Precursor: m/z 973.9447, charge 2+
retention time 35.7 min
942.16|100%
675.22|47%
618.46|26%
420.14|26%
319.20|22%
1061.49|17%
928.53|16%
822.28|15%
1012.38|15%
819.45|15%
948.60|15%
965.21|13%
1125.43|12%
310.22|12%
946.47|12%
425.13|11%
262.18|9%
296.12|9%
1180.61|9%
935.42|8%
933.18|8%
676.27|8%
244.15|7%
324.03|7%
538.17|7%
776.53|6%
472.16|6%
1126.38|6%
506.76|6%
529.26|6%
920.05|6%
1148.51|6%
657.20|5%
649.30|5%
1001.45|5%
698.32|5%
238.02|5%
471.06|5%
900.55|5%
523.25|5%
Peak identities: 262.18 (y2 +DK) | 319.20 (y3 +G) | 420.14 (y4 +T) | 618.46 (y6 +PT) | 675.22 (y7 +G) | 822.28 (y8 +F) | 935.42 (y9 +L) | 900.55 (y16 2+) | 649.30 (b5) | 1012.38 (b8 +YAE) | 506.76 (b8 2+) | 1125.43 (b9 +L) | 244.15 (y2-H2O) | 657.20 (y7-H2O) | 965.21 (parent-H2O 2+) | 676.27 (y7 iso1) | 1126.38 (b9 iso1)
Likeliest peptide: M(ox)SREEYAELFGPTTGDK
ID confidence: very strong, 99%
Modified residues: oxidation on M1
Mass error: +1.1 ppm
Matched intensity: 45%
Bond coverage: 9 of 16
Organism: Bacillus subtilis
Neutral mass: 1945.875 Da

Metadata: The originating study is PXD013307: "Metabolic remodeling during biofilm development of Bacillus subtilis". Origin (species): Bacillus subtilis subsp. subtilis NCIB 3610 = ATCC 6051 = DSM 10. The sample: strain: NCIB 3610; material: pellicle biofilm cells; time: 32 h. The proteins were cleaved with trypsin. Fragmented by HCD. The fragment scans are low resolution (about ±0.5 m/z).